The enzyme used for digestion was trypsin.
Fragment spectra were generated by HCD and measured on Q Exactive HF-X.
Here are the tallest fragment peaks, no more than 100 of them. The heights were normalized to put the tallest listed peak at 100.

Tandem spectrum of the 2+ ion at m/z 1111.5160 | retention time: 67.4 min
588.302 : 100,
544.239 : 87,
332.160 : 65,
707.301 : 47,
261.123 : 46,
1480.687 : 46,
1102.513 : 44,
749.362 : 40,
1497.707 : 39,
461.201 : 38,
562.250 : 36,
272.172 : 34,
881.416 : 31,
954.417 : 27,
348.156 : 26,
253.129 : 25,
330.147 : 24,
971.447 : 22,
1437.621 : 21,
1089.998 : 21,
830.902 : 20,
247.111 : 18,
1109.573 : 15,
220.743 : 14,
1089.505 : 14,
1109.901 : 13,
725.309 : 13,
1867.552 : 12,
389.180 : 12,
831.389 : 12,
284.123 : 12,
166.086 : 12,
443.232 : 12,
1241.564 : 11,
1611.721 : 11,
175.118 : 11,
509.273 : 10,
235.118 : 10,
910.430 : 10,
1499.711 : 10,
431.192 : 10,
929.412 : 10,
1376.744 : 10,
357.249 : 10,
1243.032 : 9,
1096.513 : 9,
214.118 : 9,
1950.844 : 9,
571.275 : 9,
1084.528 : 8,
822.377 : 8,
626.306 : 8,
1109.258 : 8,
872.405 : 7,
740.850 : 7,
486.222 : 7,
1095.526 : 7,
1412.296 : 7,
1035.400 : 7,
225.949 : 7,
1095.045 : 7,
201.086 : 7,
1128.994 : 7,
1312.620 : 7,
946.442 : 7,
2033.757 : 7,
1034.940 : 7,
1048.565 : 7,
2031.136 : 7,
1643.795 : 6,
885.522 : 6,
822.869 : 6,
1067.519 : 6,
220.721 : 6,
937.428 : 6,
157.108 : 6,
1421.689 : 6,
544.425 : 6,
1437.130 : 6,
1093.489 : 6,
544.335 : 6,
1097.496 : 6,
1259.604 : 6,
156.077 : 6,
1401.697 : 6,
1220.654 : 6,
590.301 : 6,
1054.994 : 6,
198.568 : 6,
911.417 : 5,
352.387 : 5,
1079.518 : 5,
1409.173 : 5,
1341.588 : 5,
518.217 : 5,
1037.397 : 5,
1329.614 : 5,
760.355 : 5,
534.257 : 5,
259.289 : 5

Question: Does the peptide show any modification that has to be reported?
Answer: Yes, record acetylation on the N-terminus.

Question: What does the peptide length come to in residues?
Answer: 21 residues long.

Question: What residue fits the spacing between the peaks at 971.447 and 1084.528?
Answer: The two peaks differ by 113.081; this matches leucine or isoleucine (L/I), residue mass 113.084.

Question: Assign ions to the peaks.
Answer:
y1 +R 175.118
y2 +P 272.172
y5 +CGR 588.302
y7 +GD 760.355
y9 +PN 971.447
y10 +L 1084.528
y13 +ASS 1329.614
y15 +PA 1497.707
y15^2 749.362
y16^2 +Y 830.902
y17^2 +T 881.416
y20^2 +FAE 1054.994
b2 +[Acetyl]-AF 261.123
b3 +A 332.160
b4 +E 461.201
b5 +T 562.250
b6 +Y 725.309
b19 1950.844
y1-H2O 157.108
y5-NH3 571.275
y9-NH3 954.417
y10-NH3^2 534.257
y12-NH3 1241.564
y13-NH3 1312.620
y15-NH3 1480.687
y15-NH3^2 740.850
y17-H2O^2 872.405
y18-NH3^2 937.428
b5-H2O 544.239
b6-H2O 707.301
precursor-H2O^2 1102.513
internal-AE 201.086
internal-FAE 348.156

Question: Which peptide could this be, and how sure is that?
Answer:
#1 [Acetyl]-AFAETYPAASSLPNGDCGRPR (99%)

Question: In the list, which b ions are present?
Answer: b2, b3, b4, b5, b6 and b19.

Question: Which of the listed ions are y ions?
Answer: y1, y2, y5, y7, y9, y10, y13, y15, y16, y17 and y20.

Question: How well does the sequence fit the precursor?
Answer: Calculation gives m/z 1111.5184, hence an error of -2.1 ppm.